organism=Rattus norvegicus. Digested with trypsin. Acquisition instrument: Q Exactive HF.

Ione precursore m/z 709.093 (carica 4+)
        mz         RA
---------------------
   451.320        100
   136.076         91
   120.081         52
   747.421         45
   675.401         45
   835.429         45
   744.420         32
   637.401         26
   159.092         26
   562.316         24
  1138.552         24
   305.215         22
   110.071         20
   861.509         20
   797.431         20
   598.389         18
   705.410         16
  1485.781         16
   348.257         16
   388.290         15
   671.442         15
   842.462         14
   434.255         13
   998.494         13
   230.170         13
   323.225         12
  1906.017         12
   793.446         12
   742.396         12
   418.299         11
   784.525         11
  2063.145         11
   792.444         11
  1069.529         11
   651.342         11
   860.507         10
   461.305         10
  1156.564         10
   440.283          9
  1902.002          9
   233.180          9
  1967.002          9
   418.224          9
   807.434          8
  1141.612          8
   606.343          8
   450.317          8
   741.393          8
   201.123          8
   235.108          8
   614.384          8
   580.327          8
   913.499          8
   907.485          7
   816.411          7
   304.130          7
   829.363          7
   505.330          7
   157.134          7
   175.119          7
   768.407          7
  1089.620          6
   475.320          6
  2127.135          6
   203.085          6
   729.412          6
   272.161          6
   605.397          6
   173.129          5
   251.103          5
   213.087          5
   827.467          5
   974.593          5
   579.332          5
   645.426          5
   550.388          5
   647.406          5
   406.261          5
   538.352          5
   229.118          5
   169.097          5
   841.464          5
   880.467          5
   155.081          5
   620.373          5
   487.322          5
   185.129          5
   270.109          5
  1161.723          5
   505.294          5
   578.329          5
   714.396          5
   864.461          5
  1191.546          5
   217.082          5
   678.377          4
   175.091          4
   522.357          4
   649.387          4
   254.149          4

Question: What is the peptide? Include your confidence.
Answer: [TMTpro]-EAGLC[Carbamidomethyl]YASIAMATDYDC[Carbamidomethyl]WK[TMTpro] - 99%

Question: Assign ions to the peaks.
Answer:
ion	m/z
y1	451.320
y2	637.401
y3	797.431
b1	434.255
b2	505.294
b3	562.316
b4	675.401
b5	835.429
b6	998.494
b7	1069.529
b8	1156.564
y2-NH3	620.373
y18-H2O++	1191.546
b8-H2O	1138.552
a1	406.261
a4	647.406
a5	807.434
int(ASI-H2O)	254.149
int(ASI)	272.161
immonium Y	136.076
immonium W	159.092
cleaved tag	305.215

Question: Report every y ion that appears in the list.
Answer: y1, y2 and y3.